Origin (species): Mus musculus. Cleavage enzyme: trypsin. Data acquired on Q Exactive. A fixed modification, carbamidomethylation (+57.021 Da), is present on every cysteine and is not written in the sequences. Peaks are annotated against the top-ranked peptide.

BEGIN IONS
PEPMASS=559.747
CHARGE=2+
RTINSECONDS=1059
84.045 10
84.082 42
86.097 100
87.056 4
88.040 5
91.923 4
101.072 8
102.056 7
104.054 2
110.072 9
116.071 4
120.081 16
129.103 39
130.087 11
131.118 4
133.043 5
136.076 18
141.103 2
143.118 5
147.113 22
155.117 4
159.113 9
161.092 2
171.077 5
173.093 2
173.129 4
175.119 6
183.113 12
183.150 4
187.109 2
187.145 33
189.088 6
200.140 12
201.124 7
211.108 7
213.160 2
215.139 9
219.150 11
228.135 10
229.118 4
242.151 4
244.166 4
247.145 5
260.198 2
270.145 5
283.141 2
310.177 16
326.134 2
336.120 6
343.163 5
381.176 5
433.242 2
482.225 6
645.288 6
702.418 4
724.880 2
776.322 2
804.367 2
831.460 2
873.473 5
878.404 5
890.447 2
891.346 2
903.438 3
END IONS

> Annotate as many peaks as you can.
{"147.113": "y1", "310.177": "y2", "482.225": "y4", "645.288": "y5", "776.322": "y6", "891.346": "y7", "228.135": "b2", "343.163": "b3", "129.103": "y1-H2O", "130.087": "y1-NH3", "211.108": "b2-NH3", "326.134": "b3-NH3", "200.140": "a2", "336.120": "int. YGD", "84.082": "imm(K-NH3)", "86.097": "imm(L/I)", "87.056": "imm(N)", "88.040": "imm(D)", "104.054": "imm(M)", "136.076": "imm(Y)"}

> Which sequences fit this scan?
LNDMYGDYK
Conf.: confident, 99%

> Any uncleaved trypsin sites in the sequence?
Zero.